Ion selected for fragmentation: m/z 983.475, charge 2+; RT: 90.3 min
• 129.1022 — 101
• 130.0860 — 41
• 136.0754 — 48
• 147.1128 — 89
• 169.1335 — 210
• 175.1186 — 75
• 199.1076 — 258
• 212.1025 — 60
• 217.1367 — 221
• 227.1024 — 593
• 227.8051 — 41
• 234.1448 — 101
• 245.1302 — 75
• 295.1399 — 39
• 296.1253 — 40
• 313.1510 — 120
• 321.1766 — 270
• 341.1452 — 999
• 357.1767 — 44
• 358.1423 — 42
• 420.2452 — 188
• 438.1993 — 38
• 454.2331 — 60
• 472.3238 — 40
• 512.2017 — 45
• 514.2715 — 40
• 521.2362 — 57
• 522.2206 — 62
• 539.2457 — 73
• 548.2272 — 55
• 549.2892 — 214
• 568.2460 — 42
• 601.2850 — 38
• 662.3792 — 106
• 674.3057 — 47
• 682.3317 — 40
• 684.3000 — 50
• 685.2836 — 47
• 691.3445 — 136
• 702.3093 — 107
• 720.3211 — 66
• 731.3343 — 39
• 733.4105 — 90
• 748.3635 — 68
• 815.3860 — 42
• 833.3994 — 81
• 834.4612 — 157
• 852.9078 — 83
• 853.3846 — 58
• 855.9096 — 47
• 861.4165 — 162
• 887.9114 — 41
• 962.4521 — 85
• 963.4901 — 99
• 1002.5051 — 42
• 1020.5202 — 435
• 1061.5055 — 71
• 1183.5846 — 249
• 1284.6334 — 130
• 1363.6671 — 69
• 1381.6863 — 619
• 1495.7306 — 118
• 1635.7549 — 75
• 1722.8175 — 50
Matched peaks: y1 +K (147.1128) | y2 +S (234.1448) | y3 +S (321.1766) | y4 +V (420.2452) | y5 +E (549.2892) | y6 +I (662.3792) | y7 +A (733.4105) | y8 +T (834.4612) | y9 +E (963.4901) | y10 +G (1020.5202) | y11 +Y (1183.5846) | y12 +T (1284.6334) | y13 +P (1381.6863) | y13++ (691.3445) | y14 +N (1495.7306) | y14++ (748.3635) | y16++ +PE (861.4165) | b2 +LM (245.1302) | y1-H2O (129.1022) | y1-NH3 (130.0860) | y10-H2O (1002.5051) | y13-H2O (1363.6671) | y16-NH3++ (852.9078) | b5-NH3 (568.2460) | a2 (217.1367) | internal-PT (199.1076) | internal-NP (212.1025) | internal-PE (227.1024) | internal-NPT-H2O (295.1399) | internal-NPT (313.1510) | internal-PEN (341.1452) | internal-MPE (358.1423) | internal-PENP (438.1993) | internal-PENPT (539.2457) | internal-PENPTY (702.3093) | immonium Y (136.0754)
Leading candidate: LMPENPTYGETAIEVSSK
Assignment confidence: confident, 99%
Calculated monoisotopic mass: 1964.9401 Da; Intensity explained: 79%; Backbone bonds with an ion: 15 of 17; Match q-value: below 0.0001; Species: Mus musculus

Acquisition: Species: Mus musculus. Protein digestion was performed with trypsin. Fragmentation: HCD; instrument: Orbitrap Exploris 480.